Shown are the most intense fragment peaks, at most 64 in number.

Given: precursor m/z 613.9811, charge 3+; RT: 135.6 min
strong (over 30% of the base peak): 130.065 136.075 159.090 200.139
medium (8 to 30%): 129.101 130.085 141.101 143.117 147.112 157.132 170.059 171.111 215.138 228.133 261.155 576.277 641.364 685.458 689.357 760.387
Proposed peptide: NIYSFNELVALWENK (0.90)
Mods: none
Monoisotopic mass: 1838.9203 Da
Share of listed intensity explained: 62%
Bonds covered: 6 of 14
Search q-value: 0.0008
Neutral mass: 1838.921 Da
Fragment assignments:
mz,ion
147.11,y1
261.16,y2
576.28,y4
689.36,y5
760.39,y6
228.13,b2
129.10,y1-H2O
130.09,y1-NH3
200.14,a2
143.12,VA-CO internal
171.11,VA internal
136.08,imm. Y
159.09,imm. W

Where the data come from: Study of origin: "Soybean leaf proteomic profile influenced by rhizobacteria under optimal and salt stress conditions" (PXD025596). The origin of the sample is Glycine max. Enzyme: trypsin. Which instrument? Q Exactive HF.